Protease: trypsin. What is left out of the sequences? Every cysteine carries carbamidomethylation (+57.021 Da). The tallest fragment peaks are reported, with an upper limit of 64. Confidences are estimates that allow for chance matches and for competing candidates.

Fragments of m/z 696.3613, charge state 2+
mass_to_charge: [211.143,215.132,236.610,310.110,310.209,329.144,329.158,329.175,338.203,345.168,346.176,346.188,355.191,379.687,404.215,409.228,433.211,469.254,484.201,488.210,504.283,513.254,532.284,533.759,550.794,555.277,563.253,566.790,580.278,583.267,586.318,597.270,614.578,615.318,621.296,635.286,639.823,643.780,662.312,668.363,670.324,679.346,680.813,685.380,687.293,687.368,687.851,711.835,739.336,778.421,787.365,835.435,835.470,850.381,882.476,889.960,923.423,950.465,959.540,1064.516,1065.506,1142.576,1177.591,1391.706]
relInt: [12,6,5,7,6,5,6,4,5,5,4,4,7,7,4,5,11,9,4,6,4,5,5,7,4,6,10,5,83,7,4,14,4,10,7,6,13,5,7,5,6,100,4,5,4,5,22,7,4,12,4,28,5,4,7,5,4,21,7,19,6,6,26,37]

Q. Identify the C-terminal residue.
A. Residue: arginine (R).

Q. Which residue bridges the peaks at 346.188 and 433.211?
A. The observed gap, 87.023, agrees with the residue mass of serine (S), 87.032.

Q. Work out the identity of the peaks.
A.
- y(3), 346.188
- y(4), 433.211
- y(5), 580.278
- y(6), 679.346
- y(7), 778.421
- y(8), 835.435
- y(9), 950.465
- y(10), 1064.516
- y(11), 1177.591
- y(12)++, 639.823
- y(3)-NH3, 329.158
- y(5)-NH3, 563.253
- y(6)-NH3, 662.312
- b(3)-H2O, 310.209
- b(11)-H2O, 1142.576
- precursor-H2O++, 687.368
- precursor-NH3++, 687.851

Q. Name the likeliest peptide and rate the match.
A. ITLNDGVVFSNGR
Probability: 0.99
Competing matches: nothing close

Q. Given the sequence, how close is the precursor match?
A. That is an error of -8.9 ppm, since the calculated m/z is 696.3675.